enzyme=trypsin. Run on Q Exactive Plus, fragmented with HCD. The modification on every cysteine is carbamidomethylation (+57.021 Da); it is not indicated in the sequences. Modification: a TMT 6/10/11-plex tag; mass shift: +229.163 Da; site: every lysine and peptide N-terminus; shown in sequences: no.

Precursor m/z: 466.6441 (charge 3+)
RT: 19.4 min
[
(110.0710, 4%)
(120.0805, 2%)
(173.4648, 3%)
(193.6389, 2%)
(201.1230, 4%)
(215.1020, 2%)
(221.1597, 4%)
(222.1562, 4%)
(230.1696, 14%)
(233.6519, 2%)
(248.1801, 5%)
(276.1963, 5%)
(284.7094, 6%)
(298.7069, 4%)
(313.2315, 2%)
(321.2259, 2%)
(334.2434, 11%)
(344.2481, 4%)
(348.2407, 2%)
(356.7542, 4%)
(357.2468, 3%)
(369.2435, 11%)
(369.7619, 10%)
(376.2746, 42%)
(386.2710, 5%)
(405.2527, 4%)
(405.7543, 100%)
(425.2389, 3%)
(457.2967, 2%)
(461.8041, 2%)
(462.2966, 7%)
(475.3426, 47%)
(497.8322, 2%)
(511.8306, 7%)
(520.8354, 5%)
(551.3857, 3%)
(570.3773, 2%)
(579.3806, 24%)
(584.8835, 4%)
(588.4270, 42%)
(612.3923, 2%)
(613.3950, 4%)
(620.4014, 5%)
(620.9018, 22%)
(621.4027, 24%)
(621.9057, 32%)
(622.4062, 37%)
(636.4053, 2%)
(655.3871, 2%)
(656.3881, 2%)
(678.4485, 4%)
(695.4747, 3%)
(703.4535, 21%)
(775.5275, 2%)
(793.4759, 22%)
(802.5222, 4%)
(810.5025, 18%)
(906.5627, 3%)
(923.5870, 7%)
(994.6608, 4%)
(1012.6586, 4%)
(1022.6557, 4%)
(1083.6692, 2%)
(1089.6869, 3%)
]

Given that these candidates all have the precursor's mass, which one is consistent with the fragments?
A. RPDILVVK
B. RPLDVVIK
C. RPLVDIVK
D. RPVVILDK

Option C, RPLVDIVK.

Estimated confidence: 99%
Peak labels: 376.2746 = y1; 475.3426 = y2; 588.4270 = y3; 703.4535 = y4; 802.5222 = y5; 1012.6586 = y7; 386.2710 = b1; 193.6389 = b1(2+); 298.7069 = b3(2+); 695.4747 = b4; 348.2407 = b4(2+); 810.5025 = b5; 405.7543 = b5(2+); 923.5870 = b6; 462.2966 = b6(2+); 1022.6557 = b7; 511.8306 = b7(2+); 497.8322 = y7-H2O(2+); 233.6519 = b2-NH3(2+); 579.3806 = b3-NH3; 678.4485 = b4-NH3; 793.4759 = b5-NH3; 906.5627 = b6-NH3; 994.6608 = a7; 215.1020 = int(VD); 425.2389 = int(PLVD); 230.1696 = tag ion